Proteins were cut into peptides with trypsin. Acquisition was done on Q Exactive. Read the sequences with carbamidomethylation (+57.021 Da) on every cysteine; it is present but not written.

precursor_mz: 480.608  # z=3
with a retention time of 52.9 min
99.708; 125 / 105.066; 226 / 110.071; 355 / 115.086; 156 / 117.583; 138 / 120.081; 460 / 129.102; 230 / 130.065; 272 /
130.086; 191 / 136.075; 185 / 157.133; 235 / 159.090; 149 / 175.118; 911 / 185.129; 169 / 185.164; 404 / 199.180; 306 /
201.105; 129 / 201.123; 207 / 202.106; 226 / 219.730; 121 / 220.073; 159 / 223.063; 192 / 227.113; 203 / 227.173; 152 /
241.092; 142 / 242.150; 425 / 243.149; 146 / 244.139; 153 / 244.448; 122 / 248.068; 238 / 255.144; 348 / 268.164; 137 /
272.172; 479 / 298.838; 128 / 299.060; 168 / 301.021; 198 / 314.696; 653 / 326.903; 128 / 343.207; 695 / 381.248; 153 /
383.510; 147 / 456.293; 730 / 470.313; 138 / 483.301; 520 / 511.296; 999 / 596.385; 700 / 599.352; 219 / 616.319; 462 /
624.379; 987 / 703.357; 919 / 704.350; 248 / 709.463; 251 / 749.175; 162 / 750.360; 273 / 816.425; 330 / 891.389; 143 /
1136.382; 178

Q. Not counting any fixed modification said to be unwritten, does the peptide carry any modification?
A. No, there is none to report.

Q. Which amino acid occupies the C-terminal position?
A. R, arginine.

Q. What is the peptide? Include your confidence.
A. SRPGIILSCLAPR
Assignment confidence: 0.99

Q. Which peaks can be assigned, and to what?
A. int LA-CO (157.133); y1+ (175.118); int LA (185.129); int II-CO (199.180); int LS (201.123); int SC-CO (220.073); b2-NH3+ (227.113); int II (227.173); b2+ (244.139); int SC (248.068); y2-NH3+ (255.144); int PGI (268.164); y2+ (272.172); y3+ (343.207); int PGII (381.248); y4+ (456.293); a5+ (483.301); b5+ (511.296); a6+ (596.385); y5+ (616.319); b6+ (624.379); y6+ (703.357)

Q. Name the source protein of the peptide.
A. Putative nickel insertion protein (NITMOv2_0483, A0A0K2G7U4), residues 291 to 303.

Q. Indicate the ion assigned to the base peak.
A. m/z 511.296 is labelled b5+, which refers to the first 5 residues (SRPGI), charge 1+.

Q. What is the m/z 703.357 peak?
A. The ion y6+ gives the peak at m/z 703.357; it corresponds to the last 6 residues (SCLAPR), charge 1+.

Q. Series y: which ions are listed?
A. y1, y2, y3, y4, y5 and y6.